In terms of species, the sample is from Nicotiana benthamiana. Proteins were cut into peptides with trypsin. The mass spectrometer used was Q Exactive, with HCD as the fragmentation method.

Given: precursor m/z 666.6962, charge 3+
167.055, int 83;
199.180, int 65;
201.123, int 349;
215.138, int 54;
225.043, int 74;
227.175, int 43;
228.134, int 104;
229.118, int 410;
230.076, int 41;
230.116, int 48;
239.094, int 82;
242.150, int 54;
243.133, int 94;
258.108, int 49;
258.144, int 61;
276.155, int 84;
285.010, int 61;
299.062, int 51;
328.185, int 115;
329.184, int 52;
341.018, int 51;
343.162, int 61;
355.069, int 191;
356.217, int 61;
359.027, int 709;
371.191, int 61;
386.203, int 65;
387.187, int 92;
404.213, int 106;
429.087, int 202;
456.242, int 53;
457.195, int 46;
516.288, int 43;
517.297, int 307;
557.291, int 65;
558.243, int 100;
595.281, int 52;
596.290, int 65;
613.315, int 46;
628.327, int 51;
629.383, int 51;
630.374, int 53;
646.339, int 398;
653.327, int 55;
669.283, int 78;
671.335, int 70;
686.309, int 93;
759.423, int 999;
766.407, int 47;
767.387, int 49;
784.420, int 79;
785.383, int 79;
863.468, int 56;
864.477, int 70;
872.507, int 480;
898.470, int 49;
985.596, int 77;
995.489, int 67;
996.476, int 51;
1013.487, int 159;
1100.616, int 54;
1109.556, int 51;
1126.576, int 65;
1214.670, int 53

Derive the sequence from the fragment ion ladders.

The uncharged mass of the precursor at m/z 666.6962 (3+) is 1997.067 Da.

With water plus a proton (19.018) as the starting point, the y ladder from the C-terminus reads:
y2 276.155: +257.137 = a gap that fits E + K, or R + T (order open)
y3 404.213: +128.058 = Q
y4 517.297: +113.084 = L/I
y5 646.339: +129.042 = E
y6 759.423: +113.084 = L/I
y7 872.507: +113.084 = L/I
y8 985.596: +113.089 = L/I
y9 1100.616: +115.020 = D
y10 1214.670: +114.054 = N
What remains between the final y ion and the whole peptide (MH+)? 783.40 = an unresolved gap

With a proton (1.007) as the starting point, the b ladder from the N-terminus reads:
b2 229.118: +228.111 = a gap that fits D + L/I, or E + V, or M + P (order open)
b3 328.185: +99.067 = V
b4 456.242: +128.057 = Q
b5 557.291: +101.049 = T
b(n) 671.335: +114.044 = maybe N, or G + G
b(n) 784.420: +113.085 = L/I
b(n) 1013.487: +229.067 = a gap that fits D + N (order open)
b(n) 1126.576: +113.089 = L/I

From these steps alone: {228.111}VQT{114.044}LNDLLLELQ{257.137}. L stands for leucine or isoleucine, which have the same mass.

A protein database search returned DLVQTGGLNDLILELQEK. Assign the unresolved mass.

DL accounts for the 228.111 gap (calc. 228.111).
GG accounts for the 114.044 gap (calc. 114.043).
EK accounts for the 257.137 gap (calc. 257.138).
Whole peptide: calculated 1997.068 Da, measured 1997.067.

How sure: 99%
Interpreted peaks: 199.18 int. LI-CO, 201.12 a2, 215.14 int. LE-CO, 227.18 int. LI, 228.13 int. VQ, 229.12 b2, 230.08 int. ND, 242.15 int. LQ, 243.13 int. LE, 258.11 int. QE, 258.14 y2-H2O, 276.16 y2, 328.19 b3, 343.16 int. LND, 356.22 int. ILE, 371.19 int. ELQ, 386.20 y3-H2O, 387.19 y3-NH3, 404.21 y3, 456.24 b4, 517.30 y4, 557.29 b5, 628.33 y5-H2O, 646.34 y5, 653.33 b7-H2O, 671.34 b7, 759.42 y6, 766.41 b8-H2O, 767.39 b8-NH3, 784.42 b8, 872.51 y7, 985.60 y8, 1013.49 b10, 1100.62 y9, 1126.58 b11, 1214.67 y10